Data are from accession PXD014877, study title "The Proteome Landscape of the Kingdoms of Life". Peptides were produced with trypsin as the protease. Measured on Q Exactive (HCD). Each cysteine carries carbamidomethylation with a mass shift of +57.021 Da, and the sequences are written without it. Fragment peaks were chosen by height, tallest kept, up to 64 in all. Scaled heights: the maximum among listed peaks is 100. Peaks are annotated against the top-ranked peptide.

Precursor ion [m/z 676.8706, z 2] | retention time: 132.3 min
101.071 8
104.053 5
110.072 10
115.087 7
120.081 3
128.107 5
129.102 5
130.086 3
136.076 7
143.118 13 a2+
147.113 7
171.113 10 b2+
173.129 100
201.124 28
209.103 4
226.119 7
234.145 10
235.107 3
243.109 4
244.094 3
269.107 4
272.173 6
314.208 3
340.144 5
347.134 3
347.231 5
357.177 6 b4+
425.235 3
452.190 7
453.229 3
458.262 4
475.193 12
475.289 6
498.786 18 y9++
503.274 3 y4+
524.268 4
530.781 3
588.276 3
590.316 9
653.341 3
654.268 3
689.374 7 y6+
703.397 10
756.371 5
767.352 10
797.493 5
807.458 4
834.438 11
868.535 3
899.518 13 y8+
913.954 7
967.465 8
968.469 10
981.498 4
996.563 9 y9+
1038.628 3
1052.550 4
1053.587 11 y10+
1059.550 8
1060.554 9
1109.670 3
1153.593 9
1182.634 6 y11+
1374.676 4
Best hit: AVEGPPLSVAWAR
Probability: 99%
Mods: none
Molecular formula: C62H97N17O17
Theoretical neutral mass: 1351.7248 Da
Precursor mass error: +1.3 ppm
Share of listed intensity explained: 18%
Backbone bonds with an ion: 6 of 12
From protein: Protein-serine O-palmitoleoyltransferase porcupine (Q0MRC6)
Protein positions: 74-86
Organism: Gallus gallus